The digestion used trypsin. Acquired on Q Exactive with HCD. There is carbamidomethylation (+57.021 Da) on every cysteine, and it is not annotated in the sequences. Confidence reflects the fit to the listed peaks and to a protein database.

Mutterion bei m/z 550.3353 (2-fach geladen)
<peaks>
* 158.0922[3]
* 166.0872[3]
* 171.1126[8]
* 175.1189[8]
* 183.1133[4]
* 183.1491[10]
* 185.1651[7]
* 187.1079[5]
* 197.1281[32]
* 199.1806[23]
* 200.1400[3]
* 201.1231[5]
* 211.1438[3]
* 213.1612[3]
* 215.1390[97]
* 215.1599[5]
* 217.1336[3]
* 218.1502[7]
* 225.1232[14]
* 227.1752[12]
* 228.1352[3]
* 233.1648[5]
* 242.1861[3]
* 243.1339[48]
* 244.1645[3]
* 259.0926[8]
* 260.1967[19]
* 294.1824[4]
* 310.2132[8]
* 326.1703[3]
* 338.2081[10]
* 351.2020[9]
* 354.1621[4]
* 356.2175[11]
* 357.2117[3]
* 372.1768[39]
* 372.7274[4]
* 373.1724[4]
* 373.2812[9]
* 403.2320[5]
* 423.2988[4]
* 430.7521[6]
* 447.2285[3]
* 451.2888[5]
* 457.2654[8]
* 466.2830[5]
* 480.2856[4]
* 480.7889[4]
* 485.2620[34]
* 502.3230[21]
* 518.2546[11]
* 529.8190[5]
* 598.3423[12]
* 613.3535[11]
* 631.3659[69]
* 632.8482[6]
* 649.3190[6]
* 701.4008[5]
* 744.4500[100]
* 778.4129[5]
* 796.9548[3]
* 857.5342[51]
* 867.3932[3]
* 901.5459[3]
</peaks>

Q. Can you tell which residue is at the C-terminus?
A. It is lysine (K).

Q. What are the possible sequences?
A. ELIIEEIIK - almost certain

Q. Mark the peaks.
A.
  260.1967 y2
  373.2812 y3
  502.3230 y4
  631.3659 y5
  744.4500 y6
  372.7274 y6^2
  857.5342 y7
  243.1339 b2
  356.2175 b3
  598.3423 b5
  242.1861 y2-H2O
  613.3535 y5-H2O
  225.1232 b2-H2O
  338.2081 b3-H2O
  451.2888 b4-H2O
  215.1390 a2
  199.1806 int. LI-CO
  227.1752 int. LI
  259.0926 int. EE
  372.1768 int. IEE
  485.2620 int. IIEE

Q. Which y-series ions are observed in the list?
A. y2, y3, y4, y5, y6 and y7.